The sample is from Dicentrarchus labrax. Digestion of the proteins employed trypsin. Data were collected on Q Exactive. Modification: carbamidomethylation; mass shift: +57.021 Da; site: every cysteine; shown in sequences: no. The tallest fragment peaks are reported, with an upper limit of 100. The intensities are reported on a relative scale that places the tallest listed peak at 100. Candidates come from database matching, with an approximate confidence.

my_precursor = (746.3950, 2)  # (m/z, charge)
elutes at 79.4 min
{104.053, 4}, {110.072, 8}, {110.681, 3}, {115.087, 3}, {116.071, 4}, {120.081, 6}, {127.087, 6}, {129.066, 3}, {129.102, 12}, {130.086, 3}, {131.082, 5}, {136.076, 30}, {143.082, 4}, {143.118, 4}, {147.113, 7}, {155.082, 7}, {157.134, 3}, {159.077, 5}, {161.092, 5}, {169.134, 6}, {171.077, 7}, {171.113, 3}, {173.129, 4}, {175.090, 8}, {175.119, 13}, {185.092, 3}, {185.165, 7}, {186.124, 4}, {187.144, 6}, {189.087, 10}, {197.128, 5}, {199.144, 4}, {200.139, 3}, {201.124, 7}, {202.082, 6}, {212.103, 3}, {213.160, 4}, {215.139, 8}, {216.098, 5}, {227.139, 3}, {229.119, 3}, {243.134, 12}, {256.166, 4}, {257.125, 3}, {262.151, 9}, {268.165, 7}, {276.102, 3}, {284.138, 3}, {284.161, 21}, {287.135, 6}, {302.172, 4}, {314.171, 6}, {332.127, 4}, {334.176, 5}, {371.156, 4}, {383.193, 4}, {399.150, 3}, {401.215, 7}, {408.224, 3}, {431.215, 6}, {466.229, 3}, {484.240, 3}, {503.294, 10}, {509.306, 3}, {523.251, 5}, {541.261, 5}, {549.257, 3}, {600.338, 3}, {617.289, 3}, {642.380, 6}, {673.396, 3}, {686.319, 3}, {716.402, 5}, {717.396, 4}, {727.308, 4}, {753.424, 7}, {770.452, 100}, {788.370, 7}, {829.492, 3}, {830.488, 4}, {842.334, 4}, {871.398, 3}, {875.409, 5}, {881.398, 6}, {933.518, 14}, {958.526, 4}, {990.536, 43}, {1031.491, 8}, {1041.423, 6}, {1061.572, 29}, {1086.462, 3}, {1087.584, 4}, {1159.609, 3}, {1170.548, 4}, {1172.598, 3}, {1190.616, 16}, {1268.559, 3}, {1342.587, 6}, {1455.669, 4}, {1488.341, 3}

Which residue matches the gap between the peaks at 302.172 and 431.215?
A residue mass of 129.043, that of glutamate (E), matches the observed gap of 129.043.

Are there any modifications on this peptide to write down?
None.

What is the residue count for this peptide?
It contains 14 residues.

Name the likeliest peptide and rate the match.
STIEAGYPGILQSR (confident, 99%)

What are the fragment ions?
int. PG-CO 127.087
int. AG 129.066
immonium Y 136.076
int. GI-CO 143.118
int. PG 155.082
a2 161.092
b2-H2O 171.077
int. GI 171.113
y1 175.119
int. TI-CO 187.144
b2 189.087
int. TI-H2O 197.128
int. TI 215.139
int. QS 216.098
int. IE 243.134
y2 262.151
int. PGI 268.165
b3-H2O 284.161
b3 302.172
int. IEA 314.171
b4 431.215
b5-H2O 484.240
y4 503.294
int. PGILQ 509.306
b6-H2O 541.261
y6 673.396
y7-NH3 753.424
y7 770.452
y8 933.518
y9 990.536
y10 1061.572
y11-H2O 1172.598
y11 1190.616

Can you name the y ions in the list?
y1, y2, y4, y6, y7, y8, y9, y10 and y11.

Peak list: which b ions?
b2, b3 and b4.

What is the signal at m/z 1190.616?
Peak m/z 1190.616 -> y11: the last 11 residues (EAGYPGILQSR), charge 1+.

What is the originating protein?
Retinaldehyde binding protein 1b (rlbp1b, A0A8C4GFL1), residues 138 to 151.